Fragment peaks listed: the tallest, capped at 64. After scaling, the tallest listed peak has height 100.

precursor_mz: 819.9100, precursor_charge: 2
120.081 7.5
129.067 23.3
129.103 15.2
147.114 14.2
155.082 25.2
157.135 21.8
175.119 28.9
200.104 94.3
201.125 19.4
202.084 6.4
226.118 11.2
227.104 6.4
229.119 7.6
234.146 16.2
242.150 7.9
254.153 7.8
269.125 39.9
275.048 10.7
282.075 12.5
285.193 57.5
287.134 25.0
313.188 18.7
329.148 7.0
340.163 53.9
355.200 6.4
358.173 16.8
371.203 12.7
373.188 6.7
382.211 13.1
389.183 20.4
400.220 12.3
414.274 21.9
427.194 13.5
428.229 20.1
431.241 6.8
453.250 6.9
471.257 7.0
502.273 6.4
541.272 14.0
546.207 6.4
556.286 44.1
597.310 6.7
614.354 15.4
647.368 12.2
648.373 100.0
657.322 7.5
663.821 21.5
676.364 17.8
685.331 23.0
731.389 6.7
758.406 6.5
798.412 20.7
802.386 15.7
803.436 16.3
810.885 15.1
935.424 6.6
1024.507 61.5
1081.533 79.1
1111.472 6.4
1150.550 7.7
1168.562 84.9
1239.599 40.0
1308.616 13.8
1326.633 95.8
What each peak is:
ion	m/z
y1 +K	147.114
y2 +S	234.146
y3 +H	371.203
y4 +G	428.229
y6 +GA	556.286
y7 +Q(+0.98)	685.331
y8 +L	798.412
y10 +PE	1024.507
y11 +G	1081.533
y11++	541.272
y12 +S	1168.562
y13 +A	1239.599
y14 +S	1326.633
y14++	663.821
b2 +AG	129.067
b3 +A	200.104
b4 +I	313.188
b5 +S	400.220
b6 +A	471.257
y1-H2O	129.103
y12-H2O	1150.550
y14-H2O	1308.616
b5-H2O	382.211
b6-H2O	453.250
a4	285.193
internal GP	155.082
internal IS	201.125
internal PE	227.104
internal GAI	242.150
Top candidate: AGAISASGPELQ(+0.98)GAGHSK
Match confidence: very high
Chemical formula: C68H111N21O26
Intensity explained: 60%
Protein match: Neuroblast differentiation-associated protein AHNAK (AHNAK, Q09666)
Taxon: Homo sapiens
Precursor neutral mass: 1637.805 Da
Residues the ladder does not order: A1-G2, P9-E10, G13-A14

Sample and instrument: The sample material stems from Homo sapiens. Sample conditions: material: cells; extract: HLA class I bound peptides (immunoprecipitation); fraction: SCX fraction 1. The fragmentation method was HCD.